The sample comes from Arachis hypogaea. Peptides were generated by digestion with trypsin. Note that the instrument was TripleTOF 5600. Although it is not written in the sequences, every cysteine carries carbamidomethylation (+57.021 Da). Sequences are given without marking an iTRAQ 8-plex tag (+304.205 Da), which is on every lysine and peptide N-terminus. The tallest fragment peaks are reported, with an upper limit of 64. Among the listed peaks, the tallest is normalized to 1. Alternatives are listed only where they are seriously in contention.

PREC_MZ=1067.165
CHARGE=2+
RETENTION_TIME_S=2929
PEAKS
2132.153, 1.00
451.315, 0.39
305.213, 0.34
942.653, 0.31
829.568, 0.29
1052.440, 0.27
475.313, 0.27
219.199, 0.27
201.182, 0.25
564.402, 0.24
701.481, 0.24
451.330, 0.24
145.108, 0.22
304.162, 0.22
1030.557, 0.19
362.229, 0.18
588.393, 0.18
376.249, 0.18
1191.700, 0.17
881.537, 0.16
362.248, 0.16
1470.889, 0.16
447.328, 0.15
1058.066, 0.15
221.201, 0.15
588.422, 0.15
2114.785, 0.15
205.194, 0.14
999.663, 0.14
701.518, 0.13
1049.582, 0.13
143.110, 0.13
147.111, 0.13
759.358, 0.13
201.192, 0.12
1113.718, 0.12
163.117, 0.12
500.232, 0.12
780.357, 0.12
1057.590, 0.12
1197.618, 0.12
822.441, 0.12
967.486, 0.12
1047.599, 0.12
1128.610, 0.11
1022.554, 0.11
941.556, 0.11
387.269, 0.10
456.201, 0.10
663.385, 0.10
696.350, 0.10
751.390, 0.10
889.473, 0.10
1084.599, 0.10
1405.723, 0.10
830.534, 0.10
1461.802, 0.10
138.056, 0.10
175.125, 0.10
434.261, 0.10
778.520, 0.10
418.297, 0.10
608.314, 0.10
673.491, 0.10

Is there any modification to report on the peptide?
Modifications to report: none.

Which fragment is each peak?
mz,ion
451.315,y1
564.402,y2
1191.700,y8
362.229,b1
475.313,b2
588.393,b3
701.481,b4
999.663,b7
447.328,a2
673.491,a4
305.213,tag ion

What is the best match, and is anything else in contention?
GLLIQLGLQDDVLK
Match confidence: very high, 99%